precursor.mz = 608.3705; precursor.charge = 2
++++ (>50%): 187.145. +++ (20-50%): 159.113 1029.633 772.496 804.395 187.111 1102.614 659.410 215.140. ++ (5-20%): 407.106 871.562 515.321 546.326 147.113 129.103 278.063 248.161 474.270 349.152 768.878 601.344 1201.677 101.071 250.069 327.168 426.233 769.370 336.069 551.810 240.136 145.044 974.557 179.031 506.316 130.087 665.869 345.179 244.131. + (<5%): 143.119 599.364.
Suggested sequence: SVGTVILGKVDK (0.99)
PTMs: none
Elemental formula: C54H98N14O17
Precursor error: +2.5 ppm
Matched intensity: 46%
Backbone bonds with an ion: 7 of 11
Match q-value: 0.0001
Protein match: Elongation factor Tu, domain 2 (MMP0738, Q6LZ91)
Residues: 155-166
Taxon: Methanococcus maripaludis
Precursor neutral mass: 1214.726 Da
Fragment ions:
129.103,y1-18
130.087,y1-17
147.113,y1
159.113,a2
187.111,b2
244.131,b3
327.168,b4-18
345.179,b4
426.233,b5-18
506.316,y10-18^2
515.321,y10^2
546.326,y5
599.364,parent-18^2
659.410,y6
772.496,y7
871.562,y8
1029.633,y10

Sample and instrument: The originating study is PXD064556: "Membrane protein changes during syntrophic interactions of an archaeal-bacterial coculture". Organisms in this study: Nitratidesulfovibrio vulgaris str. Hildenborough and Methanococcus maripaludis S2. Sample conditions: treatment: monoculture; material: whole cells; medium: CCMA medium, anaerobic, 37 °C; time: stationary phase. Digestion enzyme: trypsin. Setup: Orbitrap Exploris 480, HCD.